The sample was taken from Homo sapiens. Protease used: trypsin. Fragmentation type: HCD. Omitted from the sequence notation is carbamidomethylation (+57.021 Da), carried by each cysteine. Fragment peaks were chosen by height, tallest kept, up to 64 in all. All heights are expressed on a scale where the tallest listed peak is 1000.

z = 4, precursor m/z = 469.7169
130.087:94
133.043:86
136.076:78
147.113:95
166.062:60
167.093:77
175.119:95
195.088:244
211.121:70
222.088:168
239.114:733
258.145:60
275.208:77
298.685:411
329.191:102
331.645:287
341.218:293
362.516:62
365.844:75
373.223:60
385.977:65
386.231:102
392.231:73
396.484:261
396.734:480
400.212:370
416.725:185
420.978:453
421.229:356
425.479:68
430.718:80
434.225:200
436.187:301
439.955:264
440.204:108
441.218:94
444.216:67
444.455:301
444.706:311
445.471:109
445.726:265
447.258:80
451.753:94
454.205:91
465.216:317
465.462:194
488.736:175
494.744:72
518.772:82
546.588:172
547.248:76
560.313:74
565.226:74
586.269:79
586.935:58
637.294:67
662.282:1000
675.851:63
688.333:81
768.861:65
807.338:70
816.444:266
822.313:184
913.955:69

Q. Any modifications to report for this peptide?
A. No, none to report.

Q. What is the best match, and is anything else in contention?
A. THTGERPFKCPECEK
Assignment confidence: firm
Other contenders: nothing close

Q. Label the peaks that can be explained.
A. {"y1": 147.113, "y3": 436.187, "y4": 565.226, "y5": 662.282, "y5++": 331.645, "y6": 822.313, "y13+++": 546.588, "y14++++": 444.455, "b2": 239.114, "y1-NH3": 130.087, "y2-H2O": 258.145, "b9-H2O++": 518.772, "a2": 211.121, "parent-H2O++++": 465.216, "parent-NH3++++": 465.462, "internal PFK": 373.223, "immonium C(cam)": 133.043, "y14++++ M+1": 444.706}